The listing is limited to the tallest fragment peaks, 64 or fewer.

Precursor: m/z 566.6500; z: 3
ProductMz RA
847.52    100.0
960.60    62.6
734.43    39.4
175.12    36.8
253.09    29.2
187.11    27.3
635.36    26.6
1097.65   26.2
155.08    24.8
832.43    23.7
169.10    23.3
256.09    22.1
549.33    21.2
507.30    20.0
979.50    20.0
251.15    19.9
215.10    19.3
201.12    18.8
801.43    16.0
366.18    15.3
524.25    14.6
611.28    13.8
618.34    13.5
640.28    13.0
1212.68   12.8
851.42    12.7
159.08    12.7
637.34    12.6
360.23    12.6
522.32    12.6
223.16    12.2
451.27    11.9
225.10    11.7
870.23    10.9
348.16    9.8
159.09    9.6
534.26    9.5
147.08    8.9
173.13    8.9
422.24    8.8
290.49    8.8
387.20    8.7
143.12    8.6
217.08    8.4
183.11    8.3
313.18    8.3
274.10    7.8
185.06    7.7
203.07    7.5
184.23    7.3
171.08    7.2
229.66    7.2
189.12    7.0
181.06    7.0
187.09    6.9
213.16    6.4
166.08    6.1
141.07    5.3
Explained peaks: y1 +R at 175.12, y3 +GK at 360.23, y4 +F at 507.30, y5 +Q at 635.36, y6 +V at 734.43, y7 +L at 847.52, y8 +L at 960.60, y9 +H at 1097.65, y9^2+ at 549.33, y10 +D at 1212.68, b2 +VD at 215.10, b8 at 851.42, y5-NH3 at 618.34, a2 at 187.11, internal SA-H2O at 141.07, internal SA at 159.08, internal DS-H2O at 185.06, internal DS at 203.07, internal LV at 213.16, internal HL-CO at 223.16, internal DH-CO at 225.10, internal HL at 251.15, internal DH at 253.09, internal DSA-H2O at 256.09, internal DSA at 274.10, internal LDH at 366.18
Candidate sequences:
1) VDSALDHLLVQFGKR: 99%
Mods: none
Calculated mass: 1696.9261 Da
Matched intensity: 61%
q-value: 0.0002
Species: Madurella mycetomatis
Neutral mass: 1696.928 Da
Peptide ends: one end was not made by the enzyme

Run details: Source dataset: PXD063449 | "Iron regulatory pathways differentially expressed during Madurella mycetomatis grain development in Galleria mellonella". Derived from Madurella mycetomatis. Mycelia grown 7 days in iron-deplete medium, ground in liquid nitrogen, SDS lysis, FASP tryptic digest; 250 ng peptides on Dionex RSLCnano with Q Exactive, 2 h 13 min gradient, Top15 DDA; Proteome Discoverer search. Experimental condition: strain: MM55; material: mycelia; treatment: iron limitation; time: 7 days; medium: iron-deplete yeast nitrogen base with glucose and glutamine, pH 6.5; extract: SDS lysate, FASP tryptic digest. Protease for the digest: trypsin. Data were collected with HCD fragmentation on Q Exactive.